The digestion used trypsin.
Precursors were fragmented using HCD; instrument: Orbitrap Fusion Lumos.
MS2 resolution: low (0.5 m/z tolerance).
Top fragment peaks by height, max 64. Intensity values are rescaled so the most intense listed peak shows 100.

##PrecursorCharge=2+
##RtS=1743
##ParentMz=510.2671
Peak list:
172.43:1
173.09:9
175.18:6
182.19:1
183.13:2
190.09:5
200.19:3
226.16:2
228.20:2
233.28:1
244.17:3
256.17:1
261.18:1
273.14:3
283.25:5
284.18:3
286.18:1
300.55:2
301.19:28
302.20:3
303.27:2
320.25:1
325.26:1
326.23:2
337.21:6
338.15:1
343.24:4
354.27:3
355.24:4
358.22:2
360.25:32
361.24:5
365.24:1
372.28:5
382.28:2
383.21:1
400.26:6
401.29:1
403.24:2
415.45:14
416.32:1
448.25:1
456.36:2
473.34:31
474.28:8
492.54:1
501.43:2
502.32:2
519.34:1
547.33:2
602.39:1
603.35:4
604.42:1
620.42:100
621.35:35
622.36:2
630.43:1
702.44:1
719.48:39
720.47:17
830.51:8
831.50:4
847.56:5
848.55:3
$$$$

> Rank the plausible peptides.
GDQVFLGQR
Match probability: 0.99
Competing matches: none

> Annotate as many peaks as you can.
175.18: y(1)
303.27: y(2)
360.25: y(3)
473.34: y(4)
620.42: y(5)
719.48: y(6)
847.56: y(7)
173.09: b(2)
301.19: b(3)
400.26: b(4)
343.24: y(3)-NH3
456.36: y(4)-NH3
603.35: y(5)-NH3
830.51: y(7)-NH3
415.45: y(7)-H2O++
283.25: b(3)-H2O
273.14: a(3)
372.28: a(4)
361.24: y(3) M+1
401.29: b(4) M+1
474.28: y(4) M+1
604.42: y(5)-NH3 M+1
621.35: y(5) M+1
720.47: y(6) M+1
831.50: y(7)-NH3 M+1
848.55: y(7) M+1